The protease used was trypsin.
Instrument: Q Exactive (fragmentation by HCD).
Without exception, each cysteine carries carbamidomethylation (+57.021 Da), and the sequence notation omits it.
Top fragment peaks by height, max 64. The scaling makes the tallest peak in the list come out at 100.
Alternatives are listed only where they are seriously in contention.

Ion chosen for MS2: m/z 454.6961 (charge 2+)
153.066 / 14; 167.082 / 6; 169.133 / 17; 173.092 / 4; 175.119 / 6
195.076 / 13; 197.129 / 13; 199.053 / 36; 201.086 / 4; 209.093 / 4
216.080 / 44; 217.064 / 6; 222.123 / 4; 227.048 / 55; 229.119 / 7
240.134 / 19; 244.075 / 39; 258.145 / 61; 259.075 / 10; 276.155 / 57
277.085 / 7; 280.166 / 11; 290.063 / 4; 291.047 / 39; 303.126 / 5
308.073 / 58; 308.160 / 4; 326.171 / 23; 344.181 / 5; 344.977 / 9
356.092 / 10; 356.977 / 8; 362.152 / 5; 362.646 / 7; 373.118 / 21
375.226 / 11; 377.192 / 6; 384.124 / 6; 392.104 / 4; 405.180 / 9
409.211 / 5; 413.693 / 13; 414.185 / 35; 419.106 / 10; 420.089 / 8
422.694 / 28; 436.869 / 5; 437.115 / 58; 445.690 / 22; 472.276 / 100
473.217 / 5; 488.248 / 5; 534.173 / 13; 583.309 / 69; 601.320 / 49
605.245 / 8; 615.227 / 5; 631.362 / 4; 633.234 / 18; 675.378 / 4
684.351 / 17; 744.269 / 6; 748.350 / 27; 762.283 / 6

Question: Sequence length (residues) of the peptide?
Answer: Residue count: 7.

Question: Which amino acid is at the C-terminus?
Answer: K, lysine.

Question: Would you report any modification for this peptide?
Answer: Yes. To report: oxidation on M2.

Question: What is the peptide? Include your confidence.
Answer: CM[Oxidation]EPVEK - very high

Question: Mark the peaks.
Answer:
y2 +EK 276.16
y3 +V 375.23
y4 +P 472.28
y5 +E 601.32
y6 +M[Oxidation] 748.35
b2 +CM[Oxidation] 308.07
b3 +E 437.12
b4 +P 534.17
b5 +V 633.23
b6 +E 762.28
y2-H2O 258.15
y5-H2O 583.31
y6-CH4SO 684.35
b2-CH4SO 244.08
b2-H2O 290.06
b3-CH4SO 373.12
b3-H2O 419.11
b5-H2O 615.23
b6-H2O 744.27
a5 605.25
prec-CH4SO(2+) 422.69
prec-H2O(2+) 445.69
internal PV-CO 169.13
internal PV 197.13
internal VE 229.12
internal M[Oxidation]E-H2O 259.08
internal M[Oxidation]E 277.09
internal EPV-H2O 308.16
internal EPV 326.17

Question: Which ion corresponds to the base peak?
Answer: m/z: 472.276 | Ion: y4 | Description: the last 4 residues (PVEK), charge 1+

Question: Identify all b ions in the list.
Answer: b2, b3, b4, b5 and b6.

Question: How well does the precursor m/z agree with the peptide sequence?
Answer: Expected m/z 454.6962; deviation -0.3 ppm.

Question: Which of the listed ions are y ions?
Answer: y2, y3, y4, y5 and y6.